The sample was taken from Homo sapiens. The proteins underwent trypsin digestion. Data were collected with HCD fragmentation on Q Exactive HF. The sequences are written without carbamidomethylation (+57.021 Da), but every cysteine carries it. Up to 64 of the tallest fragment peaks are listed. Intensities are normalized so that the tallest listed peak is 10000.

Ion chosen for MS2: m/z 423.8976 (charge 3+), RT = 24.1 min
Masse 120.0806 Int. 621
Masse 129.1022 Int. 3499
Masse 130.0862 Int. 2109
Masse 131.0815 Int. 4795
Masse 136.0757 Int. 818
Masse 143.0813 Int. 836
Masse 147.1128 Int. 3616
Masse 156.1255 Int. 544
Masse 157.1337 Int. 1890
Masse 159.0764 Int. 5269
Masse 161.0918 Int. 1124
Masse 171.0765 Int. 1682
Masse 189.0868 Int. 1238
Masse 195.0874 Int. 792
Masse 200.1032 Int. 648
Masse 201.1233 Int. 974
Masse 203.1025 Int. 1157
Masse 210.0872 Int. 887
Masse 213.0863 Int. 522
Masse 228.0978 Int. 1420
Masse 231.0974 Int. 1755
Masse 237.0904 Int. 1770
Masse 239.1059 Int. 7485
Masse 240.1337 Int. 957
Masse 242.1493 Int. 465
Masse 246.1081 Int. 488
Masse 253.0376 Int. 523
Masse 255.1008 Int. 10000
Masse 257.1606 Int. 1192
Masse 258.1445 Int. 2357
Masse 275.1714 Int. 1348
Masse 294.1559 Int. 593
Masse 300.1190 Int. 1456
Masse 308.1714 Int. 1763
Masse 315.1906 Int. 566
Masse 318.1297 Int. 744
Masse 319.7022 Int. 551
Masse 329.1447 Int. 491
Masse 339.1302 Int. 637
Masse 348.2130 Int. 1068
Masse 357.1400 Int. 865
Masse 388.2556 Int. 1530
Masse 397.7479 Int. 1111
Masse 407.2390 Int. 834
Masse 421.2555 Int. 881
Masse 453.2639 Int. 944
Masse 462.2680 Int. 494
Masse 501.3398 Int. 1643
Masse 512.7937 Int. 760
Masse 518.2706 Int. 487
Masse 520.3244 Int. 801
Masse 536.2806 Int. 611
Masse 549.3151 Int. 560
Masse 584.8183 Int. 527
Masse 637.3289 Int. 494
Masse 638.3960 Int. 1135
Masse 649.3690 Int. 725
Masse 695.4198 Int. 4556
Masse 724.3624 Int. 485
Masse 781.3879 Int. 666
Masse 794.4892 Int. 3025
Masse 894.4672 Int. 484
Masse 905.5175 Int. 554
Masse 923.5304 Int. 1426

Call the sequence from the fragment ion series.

Precursor: m/z 423.8976; charge: 3+; neutral mass: 1268.671 Da.

y series, C-terminal residue first, counted from water plus a proton (19.018):
y1 147.1128: +128.0950 = K
y2 275.1714: +128.0586 = Q
y3 388.2556: +113.0842 = L/I
y4 501.3398: +113.0842 = L/I
y5 638.3960: +137.0562 = H
y6 695.4198: +57.0238 = G
y7 794.4892: +99.0694 = V
y8 923.5304: +129.0412 = E
Step from the final y ion to the whole peptide (MH+): 346.15 = a gap (residues unknown)

b fragments, read from the N-terminus, starting with one proton (1.007):
b2 159.0764: +158.0691 = a gap that may be A + S, or G + T (this step gives no order)
b3 246.1081: +87.0317 = S

The complement of y 923.5304 lies 101.05 from b 246.1081: T

Putting the steps together: <gap 158.0691>STEVGHLLQK. This is not a full sequence. Read L as L or I.

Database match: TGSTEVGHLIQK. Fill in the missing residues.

Gap 158.0691 -> TG (158.069)
Peptide mass: 1268.672 Da (calculated).

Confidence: 99%
Peak labels: b2 (159.0764); a2 (131.0815); y6 (695.4198); y1 (147.1128); y1-H2O (129.1022); y7 (794.4892); y2-NH3 (258.1445); y1-NH3 (130.0862); internal GHL (308.1714); internal TE (231.0974); internal ST-H2O (171.0765); y4 (501.3398); y3 (388.2556); internal STE-H2O (300.1190); y8 (923.5304); b3-H2O (228.0978); y2 (275.1714); internal ST (189.0868); y2-H2O (257.1606); internal TE-CO (203.1025); y5 (638.3960); internal ST-CO (161.0918); y7²⁺ (397.7479); y6²⁺ (348.2130); y8-H2O²⁺ (453.2639); internal GHLI (421.2555); internal VGHL (407.2390); internal GH (195.0874); y9²⁺ (512.7937); internal STE (318.1297); internal VGH (294.1559); y8-H2O (905.5175); y5²⁺ (319.7022); y11²⁺ (584.8183); internal TE-H2O (213.0863); y8²⁺ (462.2680); b4-H2O (329.1447); b3 (246.1081); internal IQ (242.1493)